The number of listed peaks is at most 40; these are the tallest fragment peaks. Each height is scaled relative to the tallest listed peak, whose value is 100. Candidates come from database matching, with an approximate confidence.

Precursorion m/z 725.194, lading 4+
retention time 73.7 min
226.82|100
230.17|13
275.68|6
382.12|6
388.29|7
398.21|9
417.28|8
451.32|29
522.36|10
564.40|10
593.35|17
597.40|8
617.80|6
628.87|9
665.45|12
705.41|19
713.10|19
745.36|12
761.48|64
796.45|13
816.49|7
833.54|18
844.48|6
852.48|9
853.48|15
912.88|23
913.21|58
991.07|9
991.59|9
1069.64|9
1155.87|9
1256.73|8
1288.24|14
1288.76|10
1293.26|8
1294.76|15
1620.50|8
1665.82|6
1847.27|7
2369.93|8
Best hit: [TMTpro]-SFK[TMTpro]VDAFTSIK[TMTpro]PAAAK[TMTpro]
Estimated probability: 0.90
Mods: a TMTpro tag on the N-terminus, a TMTpro tag on K3, a TMTpro tag on K11 and a TMTpro tag on K16
Molecular formula: C110[13C]28H225N23[15N]8O34
Monoisotopic mass: 2896.7532 Da
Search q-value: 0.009
Order not shown by the fragments: S1-D5, F7-S9, P12-A14
Explained peaks:
226.82|100 ?
230.17|13 ?
275.68|6 ?
382.12|6 ?
388.29|7 ?
398.21|9 ?
417.28|8 ?
451.32|29 y(1)
522.36|10 y(2)
564.40|10 ?
593.35|17 b(5)(2+)
597.40|8 y(6)(2+)
617.80|6 ?
628.87|9 b(6)(2+)
665.45|12 ?
705.41|19 ?
713.10|19 b(11)(3+)
745.36|12 ?
761.48|64 y(5)
796.45|13 b(9)(2+)
816.49|7 b(15)(3+)
833.54|18 ?
844.48|6 b(10)-NH3(2+)
852.48|9 ?
853.48|15 ?
912.88|23 ?
913.21|58 ?
991.07|9 ?
991.59|9 ?
1069.64|9 ?
1155.87|9 ?
1256.73|8 b(6)
1288.24|14 ?
1288.76|10 ?
1293.26|8 ?
1294.76|15 ?
1620.50|8 ?
1665.82|6 ?
1847.27|7 ?
2369.93|8 ?

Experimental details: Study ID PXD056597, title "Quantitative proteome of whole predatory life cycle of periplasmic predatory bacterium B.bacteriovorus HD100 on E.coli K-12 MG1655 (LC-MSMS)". organism=Bdellovibrio bacteriovorus HD100. Experimental condition: strain: HD100 and K-12 MG1655; material: cell pellet; genotype: wild type; medium: Ca/HEPES buffer. Enzyme used for proteolysis: trypsin. Measurements were performed with Orbitrap Fusion Lumos as the instrument.